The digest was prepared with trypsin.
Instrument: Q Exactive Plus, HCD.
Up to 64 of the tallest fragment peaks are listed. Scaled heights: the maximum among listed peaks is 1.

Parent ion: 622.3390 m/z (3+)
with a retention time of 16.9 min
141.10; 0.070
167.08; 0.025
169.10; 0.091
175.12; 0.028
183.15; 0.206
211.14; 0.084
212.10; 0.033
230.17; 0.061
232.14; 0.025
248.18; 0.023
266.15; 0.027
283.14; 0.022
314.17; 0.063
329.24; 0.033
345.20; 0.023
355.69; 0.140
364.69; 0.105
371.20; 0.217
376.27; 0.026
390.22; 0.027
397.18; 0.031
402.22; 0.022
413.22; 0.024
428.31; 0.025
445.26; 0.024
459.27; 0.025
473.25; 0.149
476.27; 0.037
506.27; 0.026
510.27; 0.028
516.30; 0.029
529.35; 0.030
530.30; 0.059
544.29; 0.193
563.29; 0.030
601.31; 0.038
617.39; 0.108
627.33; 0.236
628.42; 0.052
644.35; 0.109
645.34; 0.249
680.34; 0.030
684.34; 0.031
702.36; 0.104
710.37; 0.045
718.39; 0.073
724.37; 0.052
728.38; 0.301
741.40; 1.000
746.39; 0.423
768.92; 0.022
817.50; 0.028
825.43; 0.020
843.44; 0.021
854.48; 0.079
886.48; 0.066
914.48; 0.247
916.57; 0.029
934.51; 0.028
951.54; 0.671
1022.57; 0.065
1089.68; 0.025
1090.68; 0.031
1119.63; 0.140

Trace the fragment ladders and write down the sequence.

The precursor appears at m/z 622.3390 with charge 3+; its neutral mass is 1863.995 Da.

Series: y; read from: C-terminus; start: water plus a proton (19.018):
y1 175.12: +156.10 = R
y2 232.14: +57.02 = G
y4 459.27: +227.13 = tentatively A + R, or L/I + N, or Q + V, order unknown
y5 530.30: +71.03 = A
y6 644.35: +114.05 = N
y7 741.40: +97.05 = P
y8 854.48: +113.08 = L/I
y9 951.54: +97.06 = P
y10 1022.57: +71.03 = A
y11 1119.63: +97.06 = P
From the last y ion up to MH+: 745.37 = a gap that this step does not resolve

b ions in order from the N-terminus, measured from a proton (1.007):
b1 345.20: +344.19 = D with the terminal +229.16
b2 402.22: +57.02 = G
b3 473.25: +71.03 = A
b4 544.29: +71.04 = A
b5 645.34: +101.05 = T
b6 746.39: +101.05 = T
b7 843.44: +97.05 = P
b8 914.48: +71.04 = A

These singly charged ions give only part of the sequence: (tmt)-DGAATTPAPLPNA[227.13]GR. Each L may be isoleucine.

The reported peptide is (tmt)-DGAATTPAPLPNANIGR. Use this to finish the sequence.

- NI: calculated 227.127, observed 227.13
The whole peptide comes to 1864.001 Da, against 1863.995 measured.

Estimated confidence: 99%
Annotation: y7 741.40 | y9 951.54 | b6 746.39 | b6-H2O 728.38 | b5 645.34 | b8 914.48 | b5-H2O 627.33 | y7^2 371.20 | int(PL-CO) 183.15 | b4 544.29 | b3 473.25 | y11 1119.63 | y6 644.35 | int(PA) 169.10 | int(PL) 211.14 | y8 854.48 | a6 718.39 | int(PA-CO) 141.10 | a8 886.48 | y10 1022.57 | cleaved tag 230.17 | y5 530.30 | y7-NH3 724.37 | y9^2 476.27 | int(PN) 212.10 | int(PNAN) 397.18 | a4 516.30 | y1 175.12 | int(PNANI) 510.27 | y9-NH3 934.51 | int(PAP) 266.15 | y4 459.27 | y2 232.14 | a3 445.26 | b1 345.20 | b2 402.22 | int(PNA) 283.14 | b7 843.44 | b7-H2O 825.43